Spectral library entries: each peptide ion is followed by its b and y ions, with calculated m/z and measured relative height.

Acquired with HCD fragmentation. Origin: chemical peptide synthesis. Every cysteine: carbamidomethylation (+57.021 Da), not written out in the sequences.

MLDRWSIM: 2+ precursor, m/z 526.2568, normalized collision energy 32
150.058 59 y1
245.132 7 b2
263.142 7 y2
395.189 5 b6^2+
516.260 10 b4
692.355 8 y5
702.339 8 b5
789.371 100 b6
807.382 64 y6
902.455 40 b7
920.466 44 y7

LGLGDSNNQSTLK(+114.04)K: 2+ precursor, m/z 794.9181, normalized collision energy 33
147.113 37 y1
171.113 33 b2
284.197 7 b3
341.218 11 b4
389.251 100 y2
456.245 11 b5
502.335 35 y3
603.382 42 y4
653.323 19 y11^2+
690.414 75 y5
709.865 11 y12^2+
738.376 24 y13^2+
818.473 24 y6
899.422 9 b9
932.516 31 y7
1046.559 29 y8
1133.591 51 y9
1248.618 27 y10
1305.639 65 y11

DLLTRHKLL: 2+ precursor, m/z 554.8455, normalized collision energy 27
132.102 2 y1
229.118 12 b2
245.186 10 y2
342.202 2 b3
373.281 6 y3
384.248 2 y6^2+
432.756 74 b7^2+
440.790 17 y7^2+
489.298 100 b8^2+
497.332 13 y8^2+
510.340 3 y4
599.351 5 b5
666.441 3 y5
736.410 11 b6
767.489 19 y6
864.505 18 b7
880.573 15 y7

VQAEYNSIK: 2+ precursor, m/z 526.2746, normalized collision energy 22
147.113 3 y1
228.134 100 b2
299.171 13 b3
347.229 2 y3
428.214 3 b4
461.272 3 y4
476.740 25 y8^2+
624.335 7 y5
753.378 11 y6
824.415 91 y7
952.473 3 y8

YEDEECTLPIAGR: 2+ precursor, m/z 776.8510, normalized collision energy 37
175.119 13 y1
232.140 13 y2
293.113 20 b2
303.178 18 y3
408.140 20 b3
416.262 5 y4
513.314 100 y5
537.183 4 b4
626.398 21 y6
666.225 2 b5
727.446 26 y7
887.477 36 y8
1016.519 21 y9
1145.562 10 y10
1260.589 19 y11
1389.631 2 y12

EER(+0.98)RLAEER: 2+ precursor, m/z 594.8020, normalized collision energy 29
175.119 67 y1
304.162 83 y2
387.217 11 y6^2+
433.204 4 y3
465.759 100 y7^2+
504.241 16 y4
530.281 31 y8^2+
617.325 22 y5
756.400 18 b6
885.442 43 b7
1014.485 31 b8

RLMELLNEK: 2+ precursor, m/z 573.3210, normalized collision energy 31
147.113 67 y1
276.155 42 y2
390.198 33 y3
530.276 50 b4
616.366 17 y5
643.360 83 b5
756.444 100 b6
870.487 92 b7
999.529 75 b8

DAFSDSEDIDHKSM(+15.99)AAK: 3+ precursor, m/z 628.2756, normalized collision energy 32
147.113 4 y1
187.071 23 b2
218.150 3 y2
289.187 2 y3
334.140 9 b3
394.708 6 y7^2+
421.172 2 b4
452.221 1 y8^2+
508.763 3 y9^2+
523.254 6 y5
566.277 9 y10^2+
630.798 4 y11^2+
651.349 4 y6
674.314 26 y12^2+
731.828 35 y13^2+
775.344 100 y14^2+
788.408 9 y7
848.878 40 y15^2+
903.435 7 y8
1016.519 2 y9
1131.546 2 y10

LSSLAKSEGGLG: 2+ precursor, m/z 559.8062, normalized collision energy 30
189.123 40 y2
201.123 88 b2
246.145 5 y3
288.155 17 b3
303.166 7 y4
401.239 6 b4
432.209 2 y5
459.748 2 y10^2+
465.748 8 b10^2+
472.277 9 b5
503.264 2 y11^2+
519.241 8 y6
522.290 5 b11^2+
647.336 43 y7
687.404 5 b7
718.373 100 y8
816.446 8 b8
831.457 32 y9
873.468 5 b9
918.489 100 y10
930.489 100 b10
1005.521 51 y11

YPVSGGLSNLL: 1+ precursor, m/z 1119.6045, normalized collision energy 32
245.186 15 y2
261.123 100 b2
359.229 7 y3
360.192 50 b3
446.261 8 y4
447.224 50 b4
504.245 21 b5
559.345 4 y5
561.267 54 b6
616.366 2 y6
673.388 7 y7
674.351 72 b7
760.420 17 y8
761.383 36 b8
875.426 70 b9
956.541 27 y10
988.510 50 b10

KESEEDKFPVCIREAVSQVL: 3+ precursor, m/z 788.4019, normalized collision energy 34
132.102 60 y1
173.092 4 b3^2+
231.170 51 y2
258.145 18 b2
345.177 7 b3
474.219 11 b4
497.230 18 b8^2+
545.756 7 b9^2+
603.262 13 b5
718.289 53 b6
846.384 44 b7
874.420 13 b14^2+
909.938 22 b15^2+
945.493 22 y16^2+
959.472 40 b16^2+
993.452 42 b8
1002.988 51 b17^2+
1053.530 16 y18^2+
1067.018 100 b18^2+
1116.552 11 b19^2+
1174.625 9 y10
1370.746 9 y12

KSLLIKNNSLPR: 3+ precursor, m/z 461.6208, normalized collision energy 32
175.119 100 y1
216.134 9 b2
272.172 47 y2
385.256 21 y3
414.738 41 y7^2+
442.302 9 b4
456.287 38 b8^2+
471.280 38 y8^2+
472.288 44 y4
527.822 29 y9^2+
555.386 12 b5
584.364 32 y10^2+
586.331 38 y5
627.880 88 y11^2+
683.481 6 b6
700.374 62 y6
828.469 38 y7
941.553 15 y8
1054.637 6 y9

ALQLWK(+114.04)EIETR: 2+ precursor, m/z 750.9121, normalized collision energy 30
175.119 8 y1
185.128 19 b2
276.167 26 y2
313.187 74 b3
405.209 25 y3
426.271 21 b4
445.241 3 y6^2+
518.293 18 y4
538.280 15 y7^2+
594.822 12 y8^2+
612.350 11 b5
647.336 42 y5
658.852 16 y9^2+
715.394 7 y10^2+
854.488 7 b6
889.474 70 y6
983.531 4 b7
1075.553 100 y7
1096.615 4 b8
1188.637 61 y8
1225.658 2 b9
1316.696 12 y9

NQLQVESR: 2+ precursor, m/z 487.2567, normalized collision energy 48
175.119 100 y1
243.109 20 b2
262.151 93 y2
391.194 20 y3
490.262 19 y4
618.321 13 y5
731.405 7 y6